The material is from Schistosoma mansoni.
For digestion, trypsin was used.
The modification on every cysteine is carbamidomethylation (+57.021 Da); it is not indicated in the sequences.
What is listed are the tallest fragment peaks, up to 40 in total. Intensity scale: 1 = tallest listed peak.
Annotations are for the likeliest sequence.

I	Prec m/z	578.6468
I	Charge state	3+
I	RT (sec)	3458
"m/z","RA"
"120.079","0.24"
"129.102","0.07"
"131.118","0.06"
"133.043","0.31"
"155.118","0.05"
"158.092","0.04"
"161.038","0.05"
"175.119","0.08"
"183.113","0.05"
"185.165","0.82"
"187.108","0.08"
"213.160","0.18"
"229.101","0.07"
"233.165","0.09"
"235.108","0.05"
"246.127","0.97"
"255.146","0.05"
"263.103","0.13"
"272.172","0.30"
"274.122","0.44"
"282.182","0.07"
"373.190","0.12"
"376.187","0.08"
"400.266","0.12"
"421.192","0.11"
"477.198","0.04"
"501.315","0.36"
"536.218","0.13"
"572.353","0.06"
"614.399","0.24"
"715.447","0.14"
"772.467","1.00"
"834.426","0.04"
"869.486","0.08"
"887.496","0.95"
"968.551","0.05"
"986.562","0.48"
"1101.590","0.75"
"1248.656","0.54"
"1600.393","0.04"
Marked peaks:
  772.467 y7
  246.127 internal IC-28
  887.496 y8
  185.165 a2
  1101.590 y10
  1248.656 y11
  986.562 y9
  274.122 internal IC
  501.315 y4
  133.043 C(cam) immonium
  272.172 y2
  120.079 F immonium
  614.399 y5
  213.160 b2
  715.447 y6
  536.218 internal CLFD
  263.103 internal FD
  373.190 b3
  400.266 y3
  421.192 internal CLF
  869.486 y8-18
  175.119 y1
  376.187 internal LFD
  235.108 internal FD-28
  255.146 y2-17
  968.551 y9-18
  477.198 internal FDVD
  158.092 y1-17
Best hit: VICLFDVDGTLTKPR (99%)
Modifications: only the fixed ones
Formula: C77H128N20O23S
Precursor mass error: +0.2 ppm
Matched intensity: 92%
Cleavages seen: 13 of 14
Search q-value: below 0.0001
Neutral mass: 1732.919 Da